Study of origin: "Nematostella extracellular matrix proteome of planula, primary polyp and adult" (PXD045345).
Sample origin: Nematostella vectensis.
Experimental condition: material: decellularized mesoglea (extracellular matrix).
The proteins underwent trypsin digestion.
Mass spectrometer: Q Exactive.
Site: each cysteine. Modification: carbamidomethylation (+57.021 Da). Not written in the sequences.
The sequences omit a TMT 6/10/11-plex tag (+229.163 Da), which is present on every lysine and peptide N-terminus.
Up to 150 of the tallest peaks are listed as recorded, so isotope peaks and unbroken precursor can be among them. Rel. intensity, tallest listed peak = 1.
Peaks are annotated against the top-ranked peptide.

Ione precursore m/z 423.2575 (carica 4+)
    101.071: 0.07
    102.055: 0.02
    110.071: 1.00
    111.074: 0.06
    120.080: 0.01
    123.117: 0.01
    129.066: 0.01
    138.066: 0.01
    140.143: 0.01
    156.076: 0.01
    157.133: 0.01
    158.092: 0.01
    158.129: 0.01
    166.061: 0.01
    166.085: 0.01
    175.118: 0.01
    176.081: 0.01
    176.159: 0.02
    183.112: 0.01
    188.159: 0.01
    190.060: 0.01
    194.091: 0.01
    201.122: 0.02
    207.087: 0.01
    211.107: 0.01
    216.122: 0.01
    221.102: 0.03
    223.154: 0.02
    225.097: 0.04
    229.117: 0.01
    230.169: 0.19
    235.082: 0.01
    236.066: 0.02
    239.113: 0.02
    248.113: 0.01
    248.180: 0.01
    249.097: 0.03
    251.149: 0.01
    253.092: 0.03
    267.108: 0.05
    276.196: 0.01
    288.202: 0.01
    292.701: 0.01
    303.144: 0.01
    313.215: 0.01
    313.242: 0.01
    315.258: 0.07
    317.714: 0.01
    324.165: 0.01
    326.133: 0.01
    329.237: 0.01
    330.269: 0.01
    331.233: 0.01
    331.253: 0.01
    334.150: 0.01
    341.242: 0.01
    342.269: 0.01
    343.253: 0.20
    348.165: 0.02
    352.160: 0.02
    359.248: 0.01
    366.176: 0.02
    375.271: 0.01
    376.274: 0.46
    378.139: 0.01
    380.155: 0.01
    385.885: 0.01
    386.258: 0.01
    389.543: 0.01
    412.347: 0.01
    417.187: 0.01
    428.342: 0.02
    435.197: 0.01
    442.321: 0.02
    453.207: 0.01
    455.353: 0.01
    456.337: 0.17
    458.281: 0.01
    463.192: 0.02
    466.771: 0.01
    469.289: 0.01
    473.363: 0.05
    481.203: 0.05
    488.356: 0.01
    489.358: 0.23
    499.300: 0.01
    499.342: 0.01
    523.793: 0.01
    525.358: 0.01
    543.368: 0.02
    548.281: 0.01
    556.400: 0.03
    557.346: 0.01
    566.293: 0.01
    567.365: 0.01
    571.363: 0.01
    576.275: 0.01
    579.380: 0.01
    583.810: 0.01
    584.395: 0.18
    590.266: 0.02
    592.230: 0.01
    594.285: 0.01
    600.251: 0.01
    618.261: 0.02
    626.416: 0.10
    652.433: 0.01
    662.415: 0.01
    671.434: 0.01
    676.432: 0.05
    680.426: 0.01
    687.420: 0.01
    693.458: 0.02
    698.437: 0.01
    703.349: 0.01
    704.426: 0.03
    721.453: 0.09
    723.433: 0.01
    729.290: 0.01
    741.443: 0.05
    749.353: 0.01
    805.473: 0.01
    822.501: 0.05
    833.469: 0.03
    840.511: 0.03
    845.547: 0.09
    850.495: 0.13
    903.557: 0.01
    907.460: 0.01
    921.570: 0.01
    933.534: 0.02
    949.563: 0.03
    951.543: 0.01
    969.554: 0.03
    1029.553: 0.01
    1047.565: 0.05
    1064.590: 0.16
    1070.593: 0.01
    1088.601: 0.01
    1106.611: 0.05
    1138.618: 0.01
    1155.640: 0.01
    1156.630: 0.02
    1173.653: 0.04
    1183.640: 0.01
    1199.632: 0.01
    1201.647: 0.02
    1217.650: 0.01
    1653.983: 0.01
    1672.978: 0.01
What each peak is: 101.07 = immonium Q | 102.06 = immonium E | 110.07 = immonium H | 111.07 = immonium H M+1 | 201.12 = internal EV-CO | 211.11 = internal EV-H2O | 223.15 = internal HL-CO | 225.10 = internal DH-CO | 229.12 = internal EV | 230.17 = whole tag | 239.11 = internal HE-CO | 249.10 = internal HE-H2O | 251.15 = internal HL | 253.09 = internal DH | 267.11 = internal HE | 315.26 = a1 | 343.25 = b1 | 348.17 = internal HEV-H2O | 352.16 = internal VDH | 359.25 = y1-NH3 | 366.18 = internal HEV | 376.27 = y1 | 428.34 = a2 | 456.34 = b2 | 466.77 = b6-NH3++ | 481.20 = internal HEVD | 489.36 = y2 | 523.79 = b7-H2O++ | 556.40 = a3 | 567.37 = b3-NH3 | 584.40 = b3 | 626.42 = y3 | 693.46 = a4 | 704.43 = b4-NH3 | 721.45 = b4 | 723.43 = y4-H2O | 741.44 = y4 | 822.50 = y5-H2O | 833.47 = b5-NH3 | 840.51 = y5 | 850.50 = b5 | 921.57 = a6 | 949.56 = b6 | 951.54 = y6-H2O | 969.55 = y6 | 1047.57 = b7-NH3 | 1064.59 = b7 | 1088.60 = y7-H2O | 1106.61 = y7 | 1173.65 = a8 | 1183.64 = b8-H2O | 1201.65 = b8 | 1217.65 = y8-NH3
Ranking:
#1 ILQHEVDHLK	confident, 99%
Chemical formula: C71[13C]8H130N18[15N]2O20; Monoisotopic mass: 1688.9979 Da; Precursor mass error: +1.7 ppm; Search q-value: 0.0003; From protein: Peptide deformylase (NEMVEDRAFT_v1g121345, A7SK78); Location: 160-169; Species: Nematostella vectensis; Precursor neutral mass: 1689.001 Da